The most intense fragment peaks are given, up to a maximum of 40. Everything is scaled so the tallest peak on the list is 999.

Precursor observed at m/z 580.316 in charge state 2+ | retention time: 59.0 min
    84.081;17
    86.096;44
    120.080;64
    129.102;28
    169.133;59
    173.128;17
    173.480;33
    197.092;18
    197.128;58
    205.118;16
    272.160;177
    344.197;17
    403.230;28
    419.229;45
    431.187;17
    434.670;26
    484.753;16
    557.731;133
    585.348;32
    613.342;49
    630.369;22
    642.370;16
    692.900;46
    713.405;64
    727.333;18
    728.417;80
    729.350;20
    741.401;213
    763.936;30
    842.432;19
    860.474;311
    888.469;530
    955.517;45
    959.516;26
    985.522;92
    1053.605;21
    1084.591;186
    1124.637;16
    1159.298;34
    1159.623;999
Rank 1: SQRAGLQFPVG [0.99]
Chemical formula: C51H82N16O15; Calculated monoisotopic mass: 1158.6146 Da; Share of listed intensity explained: 77%; Bond coverage: 5 of 10
What each peak is:
272.160  y3
419.229  y4
613.342  b6
741.401  b7
888.469  b8
985.522  b9
1084.591  b10
484.753  b9-NH3++
585.348  a6
713.405  a7
860.474  a8
1159.623  precursor
344.197  internal-FPV
86.096  imm(L/I)
120.080  imm(F)
Apparently also in the isolation window: TVEERNLLSV/2 at m/z 580.32, with y2 205.118, b6 729.350, b7 842.432, b8 955.517, y8 959.516

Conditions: The material is from Homo sapiens. Which protease was used? None; the peptides were measured undigested. Measured on Orbitrap Fusion.